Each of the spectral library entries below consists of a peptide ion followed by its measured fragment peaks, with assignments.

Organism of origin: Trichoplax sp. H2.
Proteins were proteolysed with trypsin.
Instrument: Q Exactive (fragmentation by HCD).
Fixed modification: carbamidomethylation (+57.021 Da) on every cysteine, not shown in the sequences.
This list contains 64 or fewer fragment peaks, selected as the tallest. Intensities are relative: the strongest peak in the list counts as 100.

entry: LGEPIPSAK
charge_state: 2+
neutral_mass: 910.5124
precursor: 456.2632
peak_mz|abundance|ion
86.097|100|imm L/I
402.234|48|y4
171.112|29|b2
102.055|24|imm E
136.075|22|
612.372|18|y6
129.102|16|y1-H2O
72.081|15|
70.066|14|imm P
187.071|11|GE internal
84.045|9|imm E-H2O
143.118|8|a2
147.112|7|y1
96.759|7|
84.081|6|imm K-NH3
159.076|6|SA internal
183.149|6|PI-CO internal
141.066|6|SA-H2O internal
557.363|5|
185.165|5|
300.156|5|b3
130.087|5|y1-NH3
211.143|4|PI internal
363.231|4|
141.102|4|
256.129|3|PSA internal
251.102|2|
169.097|2|
158.092|2|
167.081|2|
384.223|2|y4-H2O
87.056|2|
234.144|2|
218.150|2|y2
120.081|2|
233.092|2|
306.689|2|y6++
88.040|2|
175.118|2|
115.088|1|
173.092|1|
272.160|1|a3
207.114|1|
110.072|1|
397.208|1|b4
86.105|1|
284.124|1|GEP internal
74.061|1|
579.431|1|
86.093|1|
130.050|1|
305.180|1|y3
911.843|1|
209.093|1|
427.289|1|
612.292|1|
261.972|1|
416.286|1|
714.581|1|
120.785|1|
170.339|1|
458.272|1|
70.030|1|
ID confidence: confident

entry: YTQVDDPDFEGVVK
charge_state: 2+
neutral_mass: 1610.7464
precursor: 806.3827
peak_mz|abundance|ion
890.461|100|y8
136.076|96|imm Y
375.166|74|b3-H2O
1120.514|72|y10
230.113|52|TQ internal
389.035|44|
237.123|43|a2
247.107|42|b2-H2O
361.041|42|
192.102|42|
1219.588|40|y11
246.156|37|
393.177|36|b3
460.073|35|
402.272|33|y4
246.181|33|y2
665.320|32|y12-H2O++
1054.483|30|
265.119|30|b2
147.113|30|y1
825.373|30|
183.112|28|
200.140|27|QV-CO internal
129.102|25|y1-H2O
261.971|22|
925.512|20|
211.108|20|
645.289|19|PDFEGV internal
143.118|19|
230.081|19|
228.136|18|QV internal
175.119|12|
1224.586|12|
838.367|11|
130.086|11|y1-NH3
549.261|10|
157.097|10|GV internal
678.392|9|y6
329.182|9|TQV internal
617.297|9|
492.248|9|b4
953.437|9|
742.392|9|
240.098|9|
182.129|8|
678.294|8|
185.093|8|
937.437|8|
231.061|8|DD internal
343.162|7|QVD internal
334.139|7|FEG internal
119.082|7|
531.319|7|y5
212.104|7|TQ-H2O internal
360.154|7|PDF internal
1005.494|7|y9
1153.541|7|
839.698|7|
793.402|6|y7
1196.620|6|
767.327|6|
264.134|6|
201.088|6|
441.161|6|
ID confidence: confident

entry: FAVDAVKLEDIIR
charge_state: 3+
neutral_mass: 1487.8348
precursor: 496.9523
peak_mz|abundance|ion
120.080|100|imm F
191.117|35|a2
129.102|24|
219.111|20|b2
286.138|19|AVD internal
758.435|18|y6
886.529|13|y7
645.352|11|y5
586.334|11|y10++
443.768|9|y7++
635.867|9|y11++
143.117|8|AV-CO internal
401.285|8|y3
215.101|8|VD internal
175.118|8|y1
671.386|6|y12++
528.821|5|y9++
516.311|5|y4
103.054|5|
357.174|4|AVDA internal
187.070|3|DA internal
171.112|3|AV internal
985.600|3|y8
493.302|3|y8++
228.169|3|VK internal
159.076|2|DA-CO internal
288.201|2|y2
357.212|2|
1171.658|2|y10
435.255|2|y7-NH3++
187.106|2|VD-CO internal
1056.638|2|y9
110.071|1|
385.206|1|VDAV internal
577.823|1|y10-NH3++
339.200|1|
169.096|1|
527.317|1|
329.180|1|
271.175|1|y2-NH3
ID confidence: confident